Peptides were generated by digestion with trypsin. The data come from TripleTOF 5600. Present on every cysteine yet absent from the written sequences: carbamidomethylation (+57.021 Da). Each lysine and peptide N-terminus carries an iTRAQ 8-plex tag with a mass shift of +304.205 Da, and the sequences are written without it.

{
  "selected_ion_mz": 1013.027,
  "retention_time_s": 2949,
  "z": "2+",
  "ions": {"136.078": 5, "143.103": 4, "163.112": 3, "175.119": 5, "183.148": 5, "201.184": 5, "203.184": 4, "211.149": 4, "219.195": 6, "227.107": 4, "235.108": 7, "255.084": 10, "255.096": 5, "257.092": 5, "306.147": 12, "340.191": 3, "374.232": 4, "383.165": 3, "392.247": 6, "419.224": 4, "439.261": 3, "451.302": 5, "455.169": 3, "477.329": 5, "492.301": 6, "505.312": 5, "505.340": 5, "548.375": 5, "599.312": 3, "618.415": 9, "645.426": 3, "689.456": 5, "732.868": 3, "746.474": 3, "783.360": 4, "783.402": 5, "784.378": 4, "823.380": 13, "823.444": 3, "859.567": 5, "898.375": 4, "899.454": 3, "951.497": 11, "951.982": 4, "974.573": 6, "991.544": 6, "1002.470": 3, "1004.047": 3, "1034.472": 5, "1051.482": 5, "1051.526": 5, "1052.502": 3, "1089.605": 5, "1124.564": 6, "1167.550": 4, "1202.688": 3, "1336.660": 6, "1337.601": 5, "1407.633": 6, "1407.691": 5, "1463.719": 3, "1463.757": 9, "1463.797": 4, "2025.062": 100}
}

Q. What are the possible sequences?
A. SILAGLDLN[+0.9840]CGNFLGR 0.95

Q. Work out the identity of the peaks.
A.
175.119  y1
492.301  y4
823.380  y7
1051.482  y9
1336.660  y12
1407.691  y13
392.247  b1
505.340  b2
618.415  b3
689.456  b4
746.474  b5
859.567  b6
974.573  b7
1202.688  b9
1034.472  y9-17
477.329  a2
1004.047  precursor-18^2+
2025.062  precursor
1052.502  y9 M+1

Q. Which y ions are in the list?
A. y1, y4, y7, y9, y12 and y13.

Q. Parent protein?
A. Fibronectin type III-like domain-containing protein (Ahy_B03g062198, A0A444ZTH0), residues 339 to 354 (not unique: other genes encoding it, 1).

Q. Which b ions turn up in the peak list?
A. b1, b2, b3, b4, b5, b6, b7 and b9.